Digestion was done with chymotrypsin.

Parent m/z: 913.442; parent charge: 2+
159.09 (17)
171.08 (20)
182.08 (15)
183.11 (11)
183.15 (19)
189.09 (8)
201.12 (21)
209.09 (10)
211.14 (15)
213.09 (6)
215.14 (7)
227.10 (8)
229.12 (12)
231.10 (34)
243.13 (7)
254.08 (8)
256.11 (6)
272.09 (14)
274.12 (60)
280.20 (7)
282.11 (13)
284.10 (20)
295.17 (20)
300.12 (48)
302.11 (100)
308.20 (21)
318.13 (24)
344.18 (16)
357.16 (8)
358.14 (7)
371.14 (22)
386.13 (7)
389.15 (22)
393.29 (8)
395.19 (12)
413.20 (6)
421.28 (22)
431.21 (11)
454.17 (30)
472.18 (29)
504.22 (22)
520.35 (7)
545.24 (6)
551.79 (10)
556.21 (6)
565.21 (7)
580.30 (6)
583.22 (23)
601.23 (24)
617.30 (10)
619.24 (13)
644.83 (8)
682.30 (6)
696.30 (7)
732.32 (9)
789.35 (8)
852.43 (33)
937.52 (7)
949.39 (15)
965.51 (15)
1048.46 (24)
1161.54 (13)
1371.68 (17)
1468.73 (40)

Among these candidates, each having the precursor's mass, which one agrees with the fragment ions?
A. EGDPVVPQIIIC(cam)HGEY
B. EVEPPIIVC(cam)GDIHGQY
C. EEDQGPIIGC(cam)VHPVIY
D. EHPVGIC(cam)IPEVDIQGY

Result: B, EVEPPIIVC(cam)GDIHGQY. Matched b and y ions per candidate: 1 for A, 11 for B, 2 for C and 1 for D.

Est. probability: 99%
What each peak is:
182.08 y1+
201.12 a2+
229.12 b2+
504.22 y4+
617.30 y5+
732.32 y6+
789.35 y7+
949.39 y8+
1048.46 y9+
1161.54 y10+
1371.68 y12+
1468.73 y13+